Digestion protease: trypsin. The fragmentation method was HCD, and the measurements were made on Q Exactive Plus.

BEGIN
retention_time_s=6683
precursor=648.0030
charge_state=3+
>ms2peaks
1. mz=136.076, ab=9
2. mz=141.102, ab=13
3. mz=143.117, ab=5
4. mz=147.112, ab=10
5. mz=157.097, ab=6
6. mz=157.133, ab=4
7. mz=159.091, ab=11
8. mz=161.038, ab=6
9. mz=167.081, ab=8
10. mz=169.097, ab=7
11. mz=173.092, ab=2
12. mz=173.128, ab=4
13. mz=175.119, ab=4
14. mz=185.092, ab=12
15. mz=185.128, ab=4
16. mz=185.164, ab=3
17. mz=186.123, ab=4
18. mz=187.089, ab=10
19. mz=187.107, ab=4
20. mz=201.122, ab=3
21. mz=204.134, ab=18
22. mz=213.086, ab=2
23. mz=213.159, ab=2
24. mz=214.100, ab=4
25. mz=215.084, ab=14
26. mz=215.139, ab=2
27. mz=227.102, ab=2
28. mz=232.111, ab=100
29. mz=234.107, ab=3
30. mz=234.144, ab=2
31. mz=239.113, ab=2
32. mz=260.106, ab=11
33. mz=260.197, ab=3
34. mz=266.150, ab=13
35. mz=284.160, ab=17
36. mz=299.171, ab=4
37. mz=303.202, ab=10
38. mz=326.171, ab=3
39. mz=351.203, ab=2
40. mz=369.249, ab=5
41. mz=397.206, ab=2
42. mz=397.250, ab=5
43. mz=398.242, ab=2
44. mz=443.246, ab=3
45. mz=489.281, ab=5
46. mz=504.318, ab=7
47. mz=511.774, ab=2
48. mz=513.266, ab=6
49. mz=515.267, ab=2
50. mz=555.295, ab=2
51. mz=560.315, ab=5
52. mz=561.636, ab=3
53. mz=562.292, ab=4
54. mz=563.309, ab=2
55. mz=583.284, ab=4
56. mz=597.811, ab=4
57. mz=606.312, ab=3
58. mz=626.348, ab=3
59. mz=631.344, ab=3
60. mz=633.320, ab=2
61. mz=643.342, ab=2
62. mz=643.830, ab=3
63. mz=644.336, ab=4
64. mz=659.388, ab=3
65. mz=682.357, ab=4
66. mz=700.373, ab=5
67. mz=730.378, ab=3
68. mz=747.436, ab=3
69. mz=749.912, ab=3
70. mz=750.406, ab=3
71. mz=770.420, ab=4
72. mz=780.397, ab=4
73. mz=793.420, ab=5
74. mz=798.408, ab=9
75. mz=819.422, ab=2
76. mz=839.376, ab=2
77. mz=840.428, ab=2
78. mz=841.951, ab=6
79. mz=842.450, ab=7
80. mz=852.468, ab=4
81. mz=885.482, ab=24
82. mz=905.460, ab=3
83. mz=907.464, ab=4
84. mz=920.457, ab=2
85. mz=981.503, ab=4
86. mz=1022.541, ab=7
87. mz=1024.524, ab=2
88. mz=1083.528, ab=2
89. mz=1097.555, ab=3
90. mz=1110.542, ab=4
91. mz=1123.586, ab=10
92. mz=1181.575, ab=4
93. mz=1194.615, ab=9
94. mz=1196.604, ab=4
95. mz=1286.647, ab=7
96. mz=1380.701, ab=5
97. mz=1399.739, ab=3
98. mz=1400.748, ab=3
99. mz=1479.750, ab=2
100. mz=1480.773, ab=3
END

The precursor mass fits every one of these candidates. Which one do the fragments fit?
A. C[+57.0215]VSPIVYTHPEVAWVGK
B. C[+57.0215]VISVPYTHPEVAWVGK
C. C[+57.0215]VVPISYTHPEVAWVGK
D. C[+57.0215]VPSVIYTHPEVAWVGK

Answer: D (C[+57.0215]VPSVIYTHPEVAWVGK). Matches among the b and y ions: 19 for A, 18 for B, 18 for C and 21 for D.

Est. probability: 0.99
Interpreted peaks: {"136.076": "imm. Y", "147.112": "y1", "157.097": "internal-VG", "159.091": "imm. W", "167.081": "internal-PS-H2O", "185.092": "internal-PS", "185.164": "internal-VI-CO", "186.123": "y2-H2O", "187.107": "y2-NH3", "204.134": "y2", "213.159": "internal-VI", "227.102": "internal-PE", "232.111": "a2", "239.113": "internal-TH", "260.106": "b2", "266.150": "internal-VPS-H2O", "284.160": "internal-VPS", "303.202": "y3", "326.171": "internal-PEV", "397.206": "internal-PEVA", "443.246": "y8(2+)", "489.281": "y4", "511.774": "y9(2+)", "560.315": "y5", "561.636": "y15(3+)", "562.292": "y10(2+)", "583.284": "internal-PEVAW", "643.830": "y11(2+)", "644.336": "y11(2+) isotope", "659.388": "y6", "682.357": "internal-PEVAWV", "700.373": "y12(2+)", "749.912": "y13(2+)", "770.420": "y7-H2O", "793.420": "y14(2+)", "841.951": "y15(2+)", "842.450": "y15(2+) isotope", "885.482": "y8", "920.457": "b8", "1022.541": "y9", "1123.586": "y10", "1286.647": "y11", "1399.739": "y12", "1400.748": "y12 isotope"}